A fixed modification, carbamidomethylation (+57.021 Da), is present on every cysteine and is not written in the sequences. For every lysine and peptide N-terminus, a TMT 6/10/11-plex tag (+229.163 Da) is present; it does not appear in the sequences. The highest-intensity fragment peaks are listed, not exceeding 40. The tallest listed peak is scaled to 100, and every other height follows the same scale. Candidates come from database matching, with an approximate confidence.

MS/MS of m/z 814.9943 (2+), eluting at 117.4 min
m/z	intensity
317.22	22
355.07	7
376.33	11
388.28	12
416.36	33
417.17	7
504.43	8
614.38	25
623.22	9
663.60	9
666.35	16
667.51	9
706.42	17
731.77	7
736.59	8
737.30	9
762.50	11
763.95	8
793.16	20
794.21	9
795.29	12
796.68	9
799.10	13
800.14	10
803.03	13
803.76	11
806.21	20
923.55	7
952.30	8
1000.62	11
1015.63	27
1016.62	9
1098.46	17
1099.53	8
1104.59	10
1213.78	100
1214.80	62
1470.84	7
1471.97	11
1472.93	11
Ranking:
1) SVPTPLVMAQK | 99%
Modified residues: only the fixed ones | Formula: C68[13C]8H131N15[15N]2O19S | Precursor error: +0.2 ppm | Backbone bonds with an ion: 6 of 10 | Protein: Proline and serine-rich protein 2 (PROSER2, Q86WR7) | Residues: 190-200
Explained peaks: 317.22: b1, 376.33: y1, 388.28: a2, 416.36: b2, 417.17: b2 isotope, 504.43: y2, 614.38: b4, 706.42: y4, 806.21: precursor-18^2+, 923.55: b7, 1015.63: y7, 1016.62: y7 isotope, 1213.78: y9, 1214.80: y9 isotope

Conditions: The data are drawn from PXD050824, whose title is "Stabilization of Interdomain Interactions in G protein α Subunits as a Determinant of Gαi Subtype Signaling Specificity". Sample origin: Homo sapiens. The peptides result from digestion with trypsin. Run on Orbitrap Fusion, fragmented with CID. The fragment scans are low resolution (about ±0.5 m/z).